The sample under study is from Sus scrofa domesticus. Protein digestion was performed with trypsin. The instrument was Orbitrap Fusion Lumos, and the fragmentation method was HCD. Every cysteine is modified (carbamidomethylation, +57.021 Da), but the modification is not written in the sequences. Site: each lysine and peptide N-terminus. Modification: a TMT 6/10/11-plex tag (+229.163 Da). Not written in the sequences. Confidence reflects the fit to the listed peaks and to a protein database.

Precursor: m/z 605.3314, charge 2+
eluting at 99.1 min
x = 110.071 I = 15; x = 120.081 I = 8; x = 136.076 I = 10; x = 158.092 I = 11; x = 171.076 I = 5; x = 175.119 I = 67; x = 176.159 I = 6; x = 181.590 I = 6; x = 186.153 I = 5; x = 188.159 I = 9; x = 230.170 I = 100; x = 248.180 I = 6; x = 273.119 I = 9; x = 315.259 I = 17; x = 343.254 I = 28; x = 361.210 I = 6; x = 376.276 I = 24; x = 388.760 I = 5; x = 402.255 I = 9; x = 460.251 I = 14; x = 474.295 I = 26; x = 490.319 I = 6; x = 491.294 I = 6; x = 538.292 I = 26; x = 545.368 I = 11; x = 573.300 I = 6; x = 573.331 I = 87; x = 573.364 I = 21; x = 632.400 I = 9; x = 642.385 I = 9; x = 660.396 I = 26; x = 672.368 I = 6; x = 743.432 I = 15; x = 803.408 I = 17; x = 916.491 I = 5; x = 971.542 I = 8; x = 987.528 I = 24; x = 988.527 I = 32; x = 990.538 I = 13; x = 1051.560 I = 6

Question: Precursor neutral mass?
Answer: 1208.648 Da = 2 × (m/z − 1.00728).

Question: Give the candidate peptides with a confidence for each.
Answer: LMVSM(ox)LDR (99%)

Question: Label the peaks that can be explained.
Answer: tag ion 230.170, parent-64^2+ 573.331, y1 175.119, b1 343.254, b2 474.295, b4 660.396, b3 573.364, y7-64 803.408, a1 315.259, b5-64 743.432, y1-17 158.092, a3 545.368, a4 632.400, b4-18 642.385, y2-17 273.119, b7-64 971.542, y6-64 672.368, y5-64 573.300

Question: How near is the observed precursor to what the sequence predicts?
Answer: Against the calculated m/z of 605.3303, the error is +1.9 ppm.

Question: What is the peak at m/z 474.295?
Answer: Ion b2 is the peak at m/z 474.295: the first 2 residues (LM), charge 1+.

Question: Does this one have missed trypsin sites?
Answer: It has none.

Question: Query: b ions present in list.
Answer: b1, b2, b3 and b4.